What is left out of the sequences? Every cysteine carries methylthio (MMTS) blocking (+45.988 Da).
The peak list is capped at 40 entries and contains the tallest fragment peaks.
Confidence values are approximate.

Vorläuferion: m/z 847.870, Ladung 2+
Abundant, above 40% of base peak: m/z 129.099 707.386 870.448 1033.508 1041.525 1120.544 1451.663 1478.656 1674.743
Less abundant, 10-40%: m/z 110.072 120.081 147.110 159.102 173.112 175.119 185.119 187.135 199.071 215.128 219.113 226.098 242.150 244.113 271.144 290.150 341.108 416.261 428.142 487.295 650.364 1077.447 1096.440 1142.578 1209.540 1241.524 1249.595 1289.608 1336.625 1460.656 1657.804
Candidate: ENDSESYYGYAGALR
Confidence: very high, 99%
Modified residues: none; Matched intensity: 49%; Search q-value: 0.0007; Stretches of unproven order: E1-N2, G12-L14
Peaks accounted for: 175.12 is y1 | 242.15 is int(GAL) | 341.11 is b3-H2O | 416.26 is y4 | 428.14 is b4-H2O | 487.30 is y5 | 650.36 is y6 | 707.39 is y7 | 870.45 is y8 | 1033.51 is y9 | 1120.54 is y10 | 1249.60 is y11 | 1336.63 is y12 | 1451.66 is y13

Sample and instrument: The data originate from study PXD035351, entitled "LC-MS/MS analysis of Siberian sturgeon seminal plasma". Material from Acipenser baerii was analysed. Sample details: material: seminal plasma; treatment: LH-RH injection. Peptides were produced with trypsin as the protease. Tandem mass spectra were obtained on Orbitrap Exploris 480.